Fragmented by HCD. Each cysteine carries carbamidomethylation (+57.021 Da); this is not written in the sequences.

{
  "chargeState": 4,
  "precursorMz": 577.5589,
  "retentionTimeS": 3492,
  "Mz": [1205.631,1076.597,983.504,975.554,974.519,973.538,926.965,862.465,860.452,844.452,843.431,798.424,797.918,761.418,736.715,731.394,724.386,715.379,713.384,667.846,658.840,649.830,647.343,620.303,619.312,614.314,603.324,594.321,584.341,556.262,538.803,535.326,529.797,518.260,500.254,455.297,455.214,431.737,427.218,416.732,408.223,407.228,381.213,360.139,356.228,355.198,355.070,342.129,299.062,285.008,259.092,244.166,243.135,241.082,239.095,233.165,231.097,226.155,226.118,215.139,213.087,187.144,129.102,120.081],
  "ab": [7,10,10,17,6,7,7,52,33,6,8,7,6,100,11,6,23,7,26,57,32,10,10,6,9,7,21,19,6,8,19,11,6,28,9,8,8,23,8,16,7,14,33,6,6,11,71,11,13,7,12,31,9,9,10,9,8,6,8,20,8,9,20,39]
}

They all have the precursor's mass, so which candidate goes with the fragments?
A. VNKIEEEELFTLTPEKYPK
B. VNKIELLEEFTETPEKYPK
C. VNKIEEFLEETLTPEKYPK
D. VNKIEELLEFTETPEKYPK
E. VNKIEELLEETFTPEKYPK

C. The counts of b and y ions that match are 17 for A, 12 for B, 23 for C, 14 for D and 14 for E.

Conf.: 99%
Peak assignments:
120.08 → Imm-F
129.10 → y1-18
187.14 → int TL-28
213.09 → int ET-18
215.14 → int TL
226.16 → y2-18
231.10 → int ET
241.08 → int EE-18
243.14 → int IE
244.17 → y2
259.09 → int EE
342.13 → int EET-18
355.20 → int PEK
356.23 → int NKI
360.14 → int EET
381.21 → y6^2
407.23 → y3
431.74 → y7^2
455.30 → b4
518.26 → int PEKY
529.80 → y9-18^2
535.33 → y4
538.80 → y9^2
584.34 → b5
594.32 → y10-18^2
603.32 → y10^2
647.34 → y5-17
658.84 → y11-18^2
667.85 → y11^2
713.38 → b6
715.38 → y12-18^2
724.39 → y12^2
736.72 → y18^3
761.42 → y6
797.92 → y13^2
798.42 → y13^2 iso1
843.43 → b7-17
844.45 → y7-18
860.45 → b7
862.47 → y7
926.97 → y15^2
973.54 → b8
975.55 → y8
983.50 → y16^2
1076.60 → y9
1205.63 → y10